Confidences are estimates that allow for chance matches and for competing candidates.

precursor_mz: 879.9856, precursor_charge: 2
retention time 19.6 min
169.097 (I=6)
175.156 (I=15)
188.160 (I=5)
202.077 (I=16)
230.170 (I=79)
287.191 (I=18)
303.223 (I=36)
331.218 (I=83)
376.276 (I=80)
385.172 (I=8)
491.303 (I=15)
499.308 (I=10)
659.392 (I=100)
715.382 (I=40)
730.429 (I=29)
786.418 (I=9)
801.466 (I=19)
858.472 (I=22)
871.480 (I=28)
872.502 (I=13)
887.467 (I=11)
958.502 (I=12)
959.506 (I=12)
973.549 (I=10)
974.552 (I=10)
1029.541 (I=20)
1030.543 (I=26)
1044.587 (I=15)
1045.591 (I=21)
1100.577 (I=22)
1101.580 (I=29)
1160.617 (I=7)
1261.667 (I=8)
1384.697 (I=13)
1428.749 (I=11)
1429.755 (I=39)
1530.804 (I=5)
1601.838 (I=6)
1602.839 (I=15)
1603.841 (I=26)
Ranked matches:
1. [+229.1629]-TPATDATAAAPADK[+229.1629], 0.99
Modifications: a TMT 6/10/11-plex tag on the N-terminus and a TMT 6/10/11-plex tag on K14 | Calculated mass: 1757.9565 Da | Error: +0.1 ppm | Cleavages seen: 10 of 13 | Neutral mass: 1757.957 Da | Specificity: one end was not made by the enzyme
Fragment assignments: 169.097: int(PA) | 230.170: cleaved tag | 303.223: a1 | 331.218: b1 | 376.276: y1 | 385.172: int(PATD) | 491.303: y2 | 499.308: b3 | 659.392: y4 | 715.382: b5 | 730.429: y5 | 786.418: b6 | 801.466: y6 | 872.502: y7 | 887.467: b7 | 958.502: b8 | 959.506: b8 isotope | 973.549: y8 | 974.552: y8 isotope | 1029.541: b9 | 1030.543: b9 isotope | 1044.587: y9 | 1100.577: b10 | 1101.580: b10 isotope | 1428.749: y13

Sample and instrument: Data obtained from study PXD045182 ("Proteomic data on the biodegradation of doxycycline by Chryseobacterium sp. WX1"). Sample source (organism): Chryseobacterium sp. P567. Proteins were subjected to digestion with trypsin. The peptide ions were fragmented by HCD; the mass spectrometer was Orbitrap Exploris 480.